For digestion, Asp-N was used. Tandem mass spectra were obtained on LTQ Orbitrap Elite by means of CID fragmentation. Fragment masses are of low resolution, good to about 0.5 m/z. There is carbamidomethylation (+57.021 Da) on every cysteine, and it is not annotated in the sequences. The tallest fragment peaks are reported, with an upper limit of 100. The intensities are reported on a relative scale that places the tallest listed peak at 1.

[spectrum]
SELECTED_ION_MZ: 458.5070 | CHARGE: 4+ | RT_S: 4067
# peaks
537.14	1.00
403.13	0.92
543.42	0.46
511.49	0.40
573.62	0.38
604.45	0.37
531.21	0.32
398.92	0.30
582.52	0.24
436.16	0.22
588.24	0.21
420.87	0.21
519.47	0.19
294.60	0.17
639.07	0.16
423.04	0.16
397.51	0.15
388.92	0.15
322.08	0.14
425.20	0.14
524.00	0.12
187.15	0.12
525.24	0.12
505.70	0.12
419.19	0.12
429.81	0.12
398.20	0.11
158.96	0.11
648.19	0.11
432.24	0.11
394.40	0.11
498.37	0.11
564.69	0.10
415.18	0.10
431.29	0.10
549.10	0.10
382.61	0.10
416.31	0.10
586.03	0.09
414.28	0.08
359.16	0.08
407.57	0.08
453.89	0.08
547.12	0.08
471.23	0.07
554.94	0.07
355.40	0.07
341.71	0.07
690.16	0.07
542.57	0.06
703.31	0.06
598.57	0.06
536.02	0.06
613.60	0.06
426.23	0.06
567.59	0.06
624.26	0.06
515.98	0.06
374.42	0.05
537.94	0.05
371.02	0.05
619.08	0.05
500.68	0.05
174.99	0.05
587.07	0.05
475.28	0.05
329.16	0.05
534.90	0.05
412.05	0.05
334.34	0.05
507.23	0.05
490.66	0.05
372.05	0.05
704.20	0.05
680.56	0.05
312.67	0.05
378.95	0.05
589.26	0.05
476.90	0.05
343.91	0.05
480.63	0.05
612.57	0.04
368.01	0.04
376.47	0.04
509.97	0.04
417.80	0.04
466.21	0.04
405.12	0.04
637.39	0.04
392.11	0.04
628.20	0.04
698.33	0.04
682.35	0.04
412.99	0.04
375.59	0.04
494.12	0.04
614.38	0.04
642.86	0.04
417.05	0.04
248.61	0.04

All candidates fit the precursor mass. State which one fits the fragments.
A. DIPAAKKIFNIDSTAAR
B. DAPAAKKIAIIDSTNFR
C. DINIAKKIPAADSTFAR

Which one? B, DAPAAKKIAIIDSTNFR.

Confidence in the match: 99%
Fragment annotation: y1 174.99, y2 322.08, y3 436.16, y4 537.14, y5 624.26, b2 187.15, b7 682.35, b12^2+ 604.45, b12^3+ 403.13, b13^2+ 648.19, a2 158.96, b8^2+ or a5 398.20